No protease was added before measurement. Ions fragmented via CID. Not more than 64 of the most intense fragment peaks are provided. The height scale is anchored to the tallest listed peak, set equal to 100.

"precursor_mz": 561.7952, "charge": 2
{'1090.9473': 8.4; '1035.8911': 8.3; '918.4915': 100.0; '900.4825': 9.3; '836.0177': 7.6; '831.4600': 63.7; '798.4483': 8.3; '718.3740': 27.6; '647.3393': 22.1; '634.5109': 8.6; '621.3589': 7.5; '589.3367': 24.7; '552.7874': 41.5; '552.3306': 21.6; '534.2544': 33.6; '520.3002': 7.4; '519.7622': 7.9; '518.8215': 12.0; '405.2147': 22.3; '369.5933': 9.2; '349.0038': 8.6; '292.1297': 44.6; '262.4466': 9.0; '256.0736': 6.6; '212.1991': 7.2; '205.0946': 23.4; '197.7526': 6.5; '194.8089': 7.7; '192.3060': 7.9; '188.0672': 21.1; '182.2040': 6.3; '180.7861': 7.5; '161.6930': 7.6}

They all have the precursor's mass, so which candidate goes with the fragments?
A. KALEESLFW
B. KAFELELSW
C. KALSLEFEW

B, namely KAFELELSW. b and y ions with a match: 2 for A, 9 for B and 2 for C.

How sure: 0.99
Fragment assignments:
* 205.0946 = y1
* 292.1297 = y2
* 405.2147 = y3
* 534.2544 = y4
* 552.7874 = p-H2O²⁺
* 589.3367 = b5
* 647.3393 = y5
* 718.3740 = b6
* 831.4600 = b7
* 900.4825 = b8-H2O
* 918.4915 = b8